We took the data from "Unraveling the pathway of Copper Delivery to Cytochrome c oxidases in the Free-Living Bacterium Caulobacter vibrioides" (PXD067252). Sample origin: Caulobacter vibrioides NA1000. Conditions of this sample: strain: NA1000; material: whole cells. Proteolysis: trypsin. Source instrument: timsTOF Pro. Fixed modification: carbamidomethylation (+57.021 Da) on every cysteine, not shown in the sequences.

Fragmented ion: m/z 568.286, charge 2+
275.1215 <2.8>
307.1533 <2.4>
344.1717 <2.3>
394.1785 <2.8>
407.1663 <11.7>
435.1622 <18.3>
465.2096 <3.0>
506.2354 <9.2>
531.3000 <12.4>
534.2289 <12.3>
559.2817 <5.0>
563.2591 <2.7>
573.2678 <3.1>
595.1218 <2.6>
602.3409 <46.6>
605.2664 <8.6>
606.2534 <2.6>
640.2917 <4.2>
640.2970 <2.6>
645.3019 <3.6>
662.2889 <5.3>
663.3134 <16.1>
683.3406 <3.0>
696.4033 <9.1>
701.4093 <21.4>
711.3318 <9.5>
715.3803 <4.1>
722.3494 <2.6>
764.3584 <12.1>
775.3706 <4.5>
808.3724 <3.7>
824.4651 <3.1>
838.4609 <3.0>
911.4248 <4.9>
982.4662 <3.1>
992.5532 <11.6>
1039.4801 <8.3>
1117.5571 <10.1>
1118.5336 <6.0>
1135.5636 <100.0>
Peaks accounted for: y(4) 531.3000 | y(5) +A 602.3409 | y(6) +V 701.4093 | y(7) +H 838.4609 | b(4) 435.1622 | b(5) +V 534.2289 | b(6) +A 605.2664 | b(7) +G 662.2889 | b(8) +I 775.3706 | y(2)-NH3 344.1717 | a(4) 407.1663 | a(5) 506.2354 | p-H2O++ 559.2817 | p 1135.5636
Likeliest peptide: [-18.0106]-EADHVAGIWR [likely, 65%]